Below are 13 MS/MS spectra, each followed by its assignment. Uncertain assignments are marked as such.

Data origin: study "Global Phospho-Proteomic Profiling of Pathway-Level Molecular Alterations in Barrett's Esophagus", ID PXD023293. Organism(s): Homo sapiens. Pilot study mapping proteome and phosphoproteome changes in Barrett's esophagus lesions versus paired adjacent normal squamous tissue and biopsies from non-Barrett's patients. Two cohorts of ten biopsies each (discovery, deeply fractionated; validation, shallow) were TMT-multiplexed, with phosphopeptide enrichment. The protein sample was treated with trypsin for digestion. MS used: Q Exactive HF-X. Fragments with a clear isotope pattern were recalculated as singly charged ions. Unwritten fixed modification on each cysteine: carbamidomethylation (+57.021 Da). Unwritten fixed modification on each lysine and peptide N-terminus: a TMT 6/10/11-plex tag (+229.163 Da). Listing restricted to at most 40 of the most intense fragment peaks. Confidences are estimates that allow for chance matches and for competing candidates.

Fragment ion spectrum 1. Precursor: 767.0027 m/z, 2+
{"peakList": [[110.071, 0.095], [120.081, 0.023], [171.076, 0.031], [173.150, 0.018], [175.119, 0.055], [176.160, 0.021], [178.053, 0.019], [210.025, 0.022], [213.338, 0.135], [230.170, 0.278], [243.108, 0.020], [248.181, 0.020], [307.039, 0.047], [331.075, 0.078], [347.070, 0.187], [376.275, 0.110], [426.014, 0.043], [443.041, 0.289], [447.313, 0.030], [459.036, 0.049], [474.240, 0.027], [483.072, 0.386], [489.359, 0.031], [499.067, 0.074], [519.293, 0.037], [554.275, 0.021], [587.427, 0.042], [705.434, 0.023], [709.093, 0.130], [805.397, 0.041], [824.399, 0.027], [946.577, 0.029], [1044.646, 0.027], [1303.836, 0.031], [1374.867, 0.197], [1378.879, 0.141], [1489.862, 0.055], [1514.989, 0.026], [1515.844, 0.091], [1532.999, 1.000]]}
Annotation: intact tag = 230.17, y1 = 376.28, y2 = 489.36, b1 = 587.43, y4 = 705.43, y6 = 946.58, b5 = 1044.65, parent = 1533.00
Putative peptide: KQLSELK (confidence 55%); else KLQTDIK (confidence 5%)
The evidence is split between these peptides.
Precursor neutral mass: 1531.991 Da

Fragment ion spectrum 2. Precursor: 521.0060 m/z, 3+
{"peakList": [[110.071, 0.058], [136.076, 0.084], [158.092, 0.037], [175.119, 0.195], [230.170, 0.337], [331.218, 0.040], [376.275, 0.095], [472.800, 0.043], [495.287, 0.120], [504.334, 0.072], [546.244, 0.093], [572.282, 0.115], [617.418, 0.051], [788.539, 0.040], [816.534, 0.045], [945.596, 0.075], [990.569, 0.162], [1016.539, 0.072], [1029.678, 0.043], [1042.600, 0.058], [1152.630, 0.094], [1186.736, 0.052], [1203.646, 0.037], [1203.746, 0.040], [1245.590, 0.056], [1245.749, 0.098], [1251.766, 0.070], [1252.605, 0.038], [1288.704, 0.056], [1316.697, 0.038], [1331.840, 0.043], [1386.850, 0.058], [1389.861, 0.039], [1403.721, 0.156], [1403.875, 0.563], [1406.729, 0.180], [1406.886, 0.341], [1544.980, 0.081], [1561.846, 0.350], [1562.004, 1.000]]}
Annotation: intact tag = 230.17, b1 = 331.22, y1 = 376.28, b4^2 = 472.80, y2 = 504.33, y3 = 617.42, a3 = 788.54, b3 = 816.53
Putative peptide: TKQQLQK (confidence 90%)
Explained intensity: 14%; Cleavages seen: 5 of 6; Protein's organism: Homo sapiens; Precursor neutral mass: 1559.996 Da

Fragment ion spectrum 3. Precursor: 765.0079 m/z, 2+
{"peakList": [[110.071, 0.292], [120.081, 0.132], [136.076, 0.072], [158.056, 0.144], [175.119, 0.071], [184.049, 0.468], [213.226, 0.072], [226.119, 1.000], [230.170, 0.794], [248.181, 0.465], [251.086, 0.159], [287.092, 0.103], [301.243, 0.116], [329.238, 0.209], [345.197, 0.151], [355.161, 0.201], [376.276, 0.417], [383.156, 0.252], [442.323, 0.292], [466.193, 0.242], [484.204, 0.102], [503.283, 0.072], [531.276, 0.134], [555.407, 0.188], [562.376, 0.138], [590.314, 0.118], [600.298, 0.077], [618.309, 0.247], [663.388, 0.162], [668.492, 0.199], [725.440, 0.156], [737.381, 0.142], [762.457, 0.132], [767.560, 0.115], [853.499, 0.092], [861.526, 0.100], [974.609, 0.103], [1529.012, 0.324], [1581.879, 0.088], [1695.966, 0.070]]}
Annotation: intact tag = 230.17, a1 = 301.24, b1 = 329.24, y1 = 376.28, b2 = 442.32, b3 = 555.41, y4 = 663.39, b4 = 668.49, y5 = 762.46, b5 = 767.56, y6 = 861.53, y7 = 974.61, parent = 1529.01
Putative peptide: VLILVVSAEK (confidence 99%)
Explained intensity: 37%; Cleavages seen: 7 of 9; Protein's organism: Homo sapiens; Precursor neutral mass: 1528.001 Da

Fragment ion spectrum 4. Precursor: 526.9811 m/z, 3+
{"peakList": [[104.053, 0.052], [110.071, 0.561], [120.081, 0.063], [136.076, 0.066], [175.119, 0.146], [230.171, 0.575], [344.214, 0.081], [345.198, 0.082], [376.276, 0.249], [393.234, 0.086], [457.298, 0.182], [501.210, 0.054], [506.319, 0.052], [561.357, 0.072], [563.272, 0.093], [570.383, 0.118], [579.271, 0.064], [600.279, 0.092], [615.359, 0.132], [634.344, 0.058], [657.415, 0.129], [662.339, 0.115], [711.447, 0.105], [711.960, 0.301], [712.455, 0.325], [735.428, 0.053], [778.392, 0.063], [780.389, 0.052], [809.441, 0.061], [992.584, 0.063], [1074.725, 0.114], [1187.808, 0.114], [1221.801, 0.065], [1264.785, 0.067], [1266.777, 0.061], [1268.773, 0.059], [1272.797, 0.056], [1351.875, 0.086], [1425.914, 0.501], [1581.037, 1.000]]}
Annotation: imm(H) = 110.07, y1 = 175.12, intact tag = 230.17, b1 = 344.21, b2 = 457.30, b3 = 570.38, y5 = 615.36, b4 = 657.42, y7 = 809.44
Putative peptide: NLLSLGHNNIVR (confidence 99%)
Explained intensity: 32%; Cleavages seen: 7 of 11; Protein's organism: Homo sapiens; Precursor neutral mass: 1577.921 Da

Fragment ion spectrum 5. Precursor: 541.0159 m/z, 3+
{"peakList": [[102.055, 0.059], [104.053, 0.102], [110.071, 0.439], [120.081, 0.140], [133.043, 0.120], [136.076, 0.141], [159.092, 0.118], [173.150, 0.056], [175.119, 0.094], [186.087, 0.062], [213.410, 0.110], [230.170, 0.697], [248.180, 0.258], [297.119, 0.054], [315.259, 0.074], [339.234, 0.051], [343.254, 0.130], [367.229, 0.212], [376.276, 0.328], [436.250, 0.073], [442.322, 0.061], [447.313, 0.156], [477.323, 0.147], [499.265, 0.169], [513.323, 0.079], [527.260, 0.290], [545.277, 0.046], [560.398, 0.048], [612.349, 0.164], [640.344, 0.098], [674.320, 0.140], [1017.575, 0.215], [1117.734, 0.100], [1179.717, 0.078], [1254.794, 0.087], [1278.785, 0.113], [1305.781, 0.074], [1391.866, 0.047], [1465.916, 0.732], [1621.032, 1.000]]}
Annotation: imm(E) = 102.06, imm(M) = 104.05, intact tag = 230.17, a1 = 315.26, b1 = 343.25, y1 = 376.28, b2 = 442.32, y6 = 1179.72, y7 = 1278.79, parent = 1621.03
Putative peptide: LVSEMVKK (confidence 90%)
Explained intensity: 37%; Cleavages seen: 3 of 7; Protein's organism: Homo sapiens; Precursor neutral mass: 1620.026 Da

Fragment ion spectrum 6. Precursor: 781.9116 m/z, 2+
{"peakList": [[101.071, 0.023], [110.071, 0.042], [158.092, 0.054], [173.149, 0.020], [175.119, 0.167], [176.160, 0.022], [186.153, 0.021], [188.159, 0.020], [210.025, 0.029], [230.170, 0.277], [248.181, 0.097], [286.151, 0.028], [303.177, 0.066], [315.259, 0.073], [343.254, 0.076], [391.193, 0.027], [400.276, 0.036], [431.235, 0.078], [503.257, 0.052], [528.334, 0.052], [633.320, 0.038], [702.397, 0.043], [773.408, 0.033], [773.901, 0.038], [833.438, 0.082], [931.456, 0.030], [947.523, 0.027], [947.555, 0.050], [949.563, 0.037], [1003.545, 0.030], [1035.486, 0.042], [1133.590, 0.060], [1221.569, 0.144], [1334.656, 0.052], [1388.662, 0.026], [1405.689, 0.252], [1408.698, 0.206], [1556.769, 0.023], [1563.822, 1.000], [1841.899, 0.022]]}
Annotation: imm(Q) = 101.07, y1-NH3 = 158.09, y1 = 175.12, intact tag = 230.17, y3-NH3 = 286.15, y3 = 303.18, a1 = 315.26, b1 = 343.25, b2 = 400.28, y4 = 431.24, b3 = 528.33, b5 = 702.40, b6 = 833.44, b8 = 1003.55, y10 = 1035.49
Putative peptide: LGQSSMLGEQGAR (confidence 99%)
Explained intensity: 32%; Cleavages seen: 9 of 12; Protein's organism: Homo sapiens; Precursor neutral mass: 1561.809 Da

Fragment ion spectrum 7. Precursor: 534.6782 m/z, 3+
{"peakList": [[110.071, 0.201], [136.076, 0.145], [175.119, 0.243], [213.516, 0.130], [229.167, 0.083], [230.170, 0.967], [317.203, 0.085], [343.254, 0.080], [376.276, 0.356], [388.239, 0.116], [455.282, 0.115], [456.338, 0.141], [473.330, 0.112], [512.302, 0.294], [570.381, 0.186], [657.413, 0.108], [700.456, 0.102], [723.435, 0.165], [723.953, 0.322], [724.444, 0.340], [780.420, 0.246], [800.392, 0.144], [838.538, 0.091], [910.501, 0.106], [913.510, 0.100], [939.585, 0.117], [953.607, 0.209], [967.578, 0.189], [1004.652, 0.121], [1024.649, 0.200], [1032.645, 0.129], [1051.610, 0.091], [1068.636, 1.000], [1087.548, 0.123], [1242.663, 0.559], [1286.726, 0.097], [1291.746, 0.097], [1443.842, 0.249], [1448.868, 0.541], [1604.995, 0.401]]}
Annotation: intact tag = 230.17, b1 = 317.20, y1 = 376.28, y2 = 473.33, y3 = 570.38, y4 = 657.41, a6 = 1004.65, b6 = 1032.65
Putative peptide: SGTLKSPPK (confidence 90%)
Explained intensity: 23%; Cleavages seen: 5 of 8; Protein's organism: Homo sapiens; Precursor neutral mass: 1601.013 Da

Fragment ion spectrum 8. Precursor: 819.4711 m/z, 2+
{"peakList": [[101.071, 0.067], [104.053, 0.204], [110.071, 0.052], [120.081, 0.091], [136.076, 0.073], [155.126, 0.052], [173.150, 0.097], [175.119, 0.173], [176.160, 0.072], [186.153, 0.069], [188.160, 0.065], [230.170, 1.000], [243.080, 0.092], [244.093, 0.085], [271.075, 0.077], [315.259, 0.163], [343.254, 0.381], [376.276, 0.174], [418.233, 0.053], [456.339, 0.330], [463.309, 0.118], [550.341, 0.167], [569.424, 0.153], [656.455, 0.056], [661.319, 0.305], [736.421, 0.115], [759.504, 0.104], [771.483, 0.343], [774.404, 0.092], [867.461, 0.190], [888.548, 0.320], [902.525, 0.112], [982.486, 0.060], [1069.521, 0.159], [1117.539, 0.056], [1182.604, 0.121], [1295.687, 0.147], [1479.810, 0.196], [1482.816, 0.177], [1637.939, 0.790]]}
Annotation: imm(M) = 104.05, intact tag = 230.17, a1 = 315.26, b1 = 343.25, y1 = 376.28, b2 = 456.34, y2 = 463.31, y3 = 550.34, b3 = 569.42, b4 = 656.46, y4 = 736.42, b5 = 771.48, y5 = 867.46, b6 = 902.53, y6 = 982.49, y7 = 1069.52, y8 = 1182.60, y9 = 1295.69, parent = 1637.94
Putative peptide: LLLSDMWSSK (confidence 99%)
Explained intensity: 67%; Cleavages seen: 9 of 9; Protein's organism: Homo sapiens; Precursor neutral mass: 1636.928 Da

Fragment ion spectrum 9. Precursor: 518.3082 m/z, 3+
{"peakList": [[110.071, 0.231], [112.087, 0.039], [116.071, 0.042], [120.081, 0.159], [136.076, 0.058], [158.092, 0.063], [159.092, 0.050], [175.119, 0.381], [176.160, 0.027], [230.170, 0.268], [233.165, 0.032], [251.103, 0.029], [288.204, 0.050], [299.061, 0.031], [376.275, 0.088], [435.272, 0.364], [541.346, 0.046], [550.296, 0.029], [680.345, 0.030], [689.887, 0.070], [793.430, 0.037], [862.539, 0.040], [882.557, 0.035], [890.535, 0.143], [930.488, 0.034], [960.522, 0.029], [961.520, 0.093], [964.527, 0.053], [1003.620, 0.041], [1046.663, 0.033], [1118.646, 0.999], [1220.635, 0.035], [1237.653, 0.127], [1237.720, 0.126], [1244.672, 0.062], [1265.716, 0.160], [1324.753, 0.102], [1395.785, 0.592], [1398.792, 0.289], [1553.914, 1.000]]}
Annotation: imm(R-NH3) = 112.09, imm(F) = 120.08, y1-NH3 = 158.09, y1 = 175.12, intact tag = 230.17, y2 = 288.20, y3 = 435.27, y4 = 550.30, a4 = 862.54, b4 = 890.54, b5 = 1003.62, b6 = 1118.65, a7 = 1237.72, b7 = 1265.72
Putative peptide: SSKELDFLR (confidence 99%)
Explained intensity: 47%; Cleavages seen: 5 of 8; Protein's organism: Homo sapiens; Precursor neutral mass: 1551.903 Da

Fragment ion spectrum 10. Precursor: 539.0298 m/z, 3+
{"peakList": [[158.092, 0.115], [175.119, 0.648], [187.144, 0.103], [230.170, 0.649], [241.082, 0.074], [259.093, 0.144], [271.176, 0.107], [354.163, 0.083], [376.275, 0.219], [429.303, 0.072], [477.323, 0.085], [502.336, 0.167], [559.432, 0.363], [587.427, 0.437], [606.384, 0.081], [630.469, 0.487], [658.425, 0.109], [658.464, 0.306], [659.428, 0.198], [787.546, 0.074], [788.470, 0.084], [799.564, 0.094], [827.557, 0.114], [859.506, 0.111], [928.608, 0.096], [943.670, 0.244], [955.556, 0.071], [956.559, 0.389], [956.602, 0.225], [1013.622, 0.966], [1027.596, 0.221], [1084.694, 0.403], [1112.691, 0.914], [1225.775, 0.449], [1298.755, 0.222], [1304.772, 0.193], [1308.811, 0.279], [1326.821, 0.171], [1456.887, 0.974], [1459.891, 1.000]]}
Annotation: intact tag = 230.17, y1 = 376.28, y4 = 943.67
Putative peptide: TVIEPLKK (confidence 65%)
Precursor neutral mass: 1614.068 Da

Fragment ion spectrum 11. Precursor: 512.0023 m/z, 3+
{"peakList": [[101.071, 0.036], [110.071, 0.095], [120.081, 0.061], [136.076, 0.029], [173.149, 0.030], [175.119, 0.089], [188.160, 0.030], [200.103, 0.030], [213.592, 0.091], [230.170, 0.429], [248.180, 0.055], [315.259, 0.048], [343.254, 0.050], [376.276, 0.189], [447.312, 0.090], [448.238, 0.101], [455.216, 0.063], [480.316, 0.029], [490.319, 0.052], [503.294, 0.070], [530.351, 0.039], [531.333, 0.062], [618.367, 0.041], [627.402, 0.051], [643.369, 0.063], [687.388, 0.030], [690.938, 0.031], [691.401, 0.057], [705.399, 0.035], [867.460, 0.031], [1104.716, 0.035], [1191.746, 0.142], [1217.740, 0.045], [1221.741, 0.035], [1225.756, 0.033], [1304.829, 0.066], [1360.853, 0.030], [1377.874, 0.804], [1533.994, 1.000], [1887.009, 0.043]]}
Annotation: imm(Q) = 101.07, intact tag = 230.17, a1 = 315.26, b1 = 343.25, y1 = 376.28, b3 = 531.33, y6 = 1104.72, y7 = 1191.75, parent = 1533.99
Putative peptide: LSTQAAKK (confidence 90%)
Explained intensity: 46%; Cleavages seen: 4 of 7; Protein's organism: Homo sapiens; Precursor neutral mass: 1532.985 Da

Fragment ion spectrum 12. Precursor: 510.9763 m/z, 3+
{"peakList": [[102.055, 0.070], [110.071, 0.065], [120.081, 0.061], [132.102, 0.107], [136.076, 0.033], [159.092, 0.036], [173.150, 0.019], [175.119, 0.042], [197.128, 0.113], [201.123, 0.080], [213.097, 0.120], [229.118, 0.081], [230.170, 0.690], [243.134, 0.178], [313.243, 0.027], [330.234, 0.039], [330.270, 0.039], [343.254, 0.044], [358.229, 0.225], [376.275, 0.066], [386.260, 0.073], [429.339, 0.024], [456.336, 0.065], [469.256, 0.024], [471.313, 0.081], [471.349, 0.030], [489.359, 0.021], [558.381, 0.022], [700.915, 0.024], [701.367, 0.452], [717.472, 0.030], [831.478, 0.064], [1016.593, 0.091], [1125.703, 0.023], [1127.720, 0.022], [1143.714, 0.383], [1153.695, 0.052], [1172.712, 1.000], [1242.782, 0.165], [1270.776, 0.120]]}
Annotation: imm(E) = 102.06, intact tag = 230.17, a1 = 330.23, b1 = 358.23, y1 = 376.28, b2-H2O = 469.26, y2-H2O = 471.35, y2 = 489.36, b4 = 701.37, y4 = 717.47
Putative peptide: QEVDILDLK (confidence 98%)
Explained intensity: 34%; Cleavages seen: 5 of 8; Protein's organism: Homo sapiens; Precursor neutral mass: 1529.907 Da

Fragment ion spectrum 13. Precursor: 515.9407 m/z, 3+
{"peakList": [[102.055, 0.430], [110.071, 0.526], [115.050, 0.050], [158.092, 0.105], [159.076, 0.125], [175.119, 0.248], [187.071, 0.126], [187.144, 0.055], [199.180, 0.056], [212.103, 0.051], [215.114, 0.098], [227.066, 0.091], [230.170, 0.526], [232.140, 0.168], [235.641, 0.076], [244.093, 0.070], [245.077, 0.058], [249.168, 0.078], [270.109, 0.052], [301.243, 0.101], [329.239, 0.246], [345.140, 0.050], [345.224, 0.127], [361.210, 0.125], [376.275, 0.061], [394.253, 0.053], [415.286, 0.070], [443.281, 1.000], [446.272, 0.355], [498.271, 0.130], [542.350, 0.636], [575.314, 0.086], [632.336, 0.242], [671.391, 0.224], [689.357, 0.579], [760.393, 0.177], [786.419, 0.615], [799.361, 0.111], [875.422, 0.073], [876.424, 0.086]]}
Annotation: imm(E) = 102.06, int(GG) = 115.05, y1-NH3 = 158.09, int(DA-CO) = 159.08, y1 = 175.12, int(DA) = 187.07, y2-NH3 = 215.11, int(ED-H2O) = 227.07, intact tag = 230.17, y2 = 232.14, int(DAG) = 244.09, int(ED) = 245.08, a1 = 301.24, b1 = 329.24, int(GGET) = 345.14, y3 = 345.22, a2 = 415.29, b2 = 443.28, y4 = 446.27, b3 = 542.35, y5 = 575.31, y6 = 632.34, b4 = 671.39, y7 = 689.36, y8 = 760.39, b5 = 786.42, y9 = 875.42
Putative peptide: VNVEDAGGETLGR (confidence 99%)
Explained intensity: 82%; Cleavages seen: 12 of 12; Precursor neutral mass: 1544.800 Da